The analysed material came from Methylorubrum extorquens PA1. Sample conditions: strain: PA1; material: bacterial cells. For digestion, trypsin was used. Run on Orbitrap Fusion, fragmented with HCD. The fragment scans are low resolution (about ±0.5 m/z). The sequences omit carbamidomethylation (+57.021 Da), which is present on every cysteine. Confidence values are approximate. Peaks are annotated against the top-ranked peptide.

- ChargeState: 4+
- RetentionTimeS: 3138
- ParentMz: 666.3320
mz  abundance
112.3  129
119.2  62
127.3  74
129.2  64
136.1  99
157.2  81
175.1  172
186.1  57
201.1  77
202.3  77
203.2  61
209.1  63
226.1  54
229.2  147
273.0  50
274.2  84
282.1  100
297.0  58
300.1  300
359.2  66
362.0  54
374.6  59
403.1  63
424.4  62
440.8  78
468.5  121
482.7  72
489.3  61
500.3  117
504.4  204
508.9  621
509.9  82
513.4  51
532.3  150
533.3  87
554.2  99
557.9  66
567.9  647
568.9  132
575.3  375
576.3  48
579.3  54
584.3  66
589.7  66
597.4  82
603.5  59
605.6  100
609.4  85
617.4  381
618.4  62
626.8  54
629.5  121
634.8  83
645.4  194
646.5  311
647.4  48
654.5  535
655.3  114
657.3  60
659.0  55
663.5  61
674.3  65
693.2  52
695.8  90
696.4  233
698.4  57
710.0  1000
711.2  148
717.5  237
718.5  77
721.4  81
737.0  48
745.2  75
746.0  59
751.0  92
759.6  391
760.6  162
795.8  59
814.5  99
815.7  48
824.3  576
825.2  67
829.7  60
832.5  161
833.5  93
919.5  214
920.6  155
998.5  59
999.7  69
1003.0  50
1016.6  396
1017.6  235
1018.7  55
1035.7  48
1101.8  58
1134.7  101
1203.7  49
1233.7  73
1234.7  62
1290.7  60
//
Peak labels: y3++ +LDR 202.3, y4 +T 504.4, y5 +A 575.3, y6 +A 646.5, y7 +A 717.5, y8 +D 832.5, y9 +S 919.5, y10 +P 1016.6, y10++ 508.9, b6 645.4, b10++ 532.3, b11 +A 1134.7, b11++ 567.9, b12 +V 1233.7, b12++ 617.4, b13 +G 1290.7, b14++ +Q 710.0, b15++ +V 759.6, b16++ +E 824.3, y1-H2O 157.2, y8-H2O 814.5, y1 or a2 175.1, imm. Y 136.1, y5 M+1 576.3, y6 M+1 647.4, y7 M+1 718.5, y8 M+1 833.5, y9 M+1 920.6, y10 M+1 1017.6, b12 M+1 1234.7
Candidate peptides:
- AMYAAHPHLAAVGQVEPSDAAATLDR | 0.99
Calculated monoisotopic mass: 2661.2969 Da | Matched intensity: 55% | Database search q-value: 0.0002 | Stretches of unproven order: A1-H6, P7-A10, L24-R26